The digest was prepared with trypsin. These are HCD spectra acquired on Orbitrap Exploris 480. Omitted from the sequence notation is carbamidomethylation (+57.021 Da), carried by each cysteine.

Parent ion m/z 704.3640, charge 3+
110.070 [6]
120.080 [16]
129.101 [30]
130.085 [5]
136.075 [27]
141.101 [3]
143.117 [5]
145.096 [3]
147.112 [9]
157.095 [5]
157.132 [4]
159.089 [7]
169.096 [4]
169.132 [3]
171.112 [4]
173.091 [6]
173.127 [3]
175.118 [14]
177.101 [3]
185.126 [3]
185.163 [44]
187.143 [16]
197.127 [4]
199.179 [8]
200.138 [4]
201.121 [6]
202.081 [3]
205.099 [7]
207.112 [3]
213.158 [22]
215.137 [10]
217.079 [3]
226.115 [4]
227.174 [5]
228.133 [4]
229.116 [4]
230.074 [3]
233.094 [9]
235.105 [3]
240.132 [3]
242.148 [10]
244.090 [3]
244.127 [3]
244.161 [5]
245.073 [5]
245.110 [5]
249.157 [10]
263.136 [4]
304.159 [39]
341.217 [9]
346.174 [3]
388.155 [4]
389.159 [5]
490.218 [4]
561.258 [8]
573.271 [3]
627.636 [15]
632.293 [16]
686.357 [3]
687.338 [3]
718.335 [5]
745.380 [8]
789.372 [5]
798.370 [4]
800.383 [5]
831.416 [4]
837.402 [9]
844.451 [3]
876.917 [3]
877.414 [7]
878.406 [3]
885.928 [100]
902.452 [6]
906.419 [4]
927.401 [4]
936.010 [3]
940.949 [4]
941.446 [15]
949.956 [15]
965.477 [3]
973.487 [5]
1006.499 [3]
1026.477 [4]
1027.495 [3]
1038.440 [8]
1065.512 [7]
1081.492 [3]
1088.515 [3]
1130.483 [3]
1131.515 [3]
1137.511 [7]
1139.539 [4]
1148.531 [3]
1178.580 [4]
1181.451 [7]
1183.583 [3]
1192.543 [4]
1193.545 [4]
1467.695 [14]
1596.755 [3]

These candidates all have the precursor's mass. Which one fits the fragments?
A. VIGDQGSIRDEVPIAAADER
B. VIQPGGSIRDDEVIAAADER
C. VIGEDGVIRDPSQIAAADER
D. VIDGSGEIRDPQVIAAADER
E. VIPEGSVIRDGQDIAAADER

B fits best.

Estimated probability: 99%
Fragment ions: int. IA-CO 157.132 | int. SI-CO 173.127 | y1 175.118 | int. IA 185.126 | a2 185.163 | int. SI 201.121 | int. GGS 202.081 | b2 213.158 | int. DE-CO 217.079 | int. QP 226.115 | int. EV 229.116 | int. IQ 242.148 | int. DE 245.073 | y2 304.159 | b3 341.217 | y4 490.218 | y5 561.258 | y6 632.293 | y7 745.380 | y15-NH3^2 800.383 | y16^2 837.402 | y8 844.451 | y17-H2O^2 876.917 | y17-NH3^2 877.414 | y17^2 885.928 | y18-H2O^2 940.949 | y18-NH3^2 941.446 | y18^2 949.956 | y9 973.487 | y19^2 1006.499 | y10 1088.515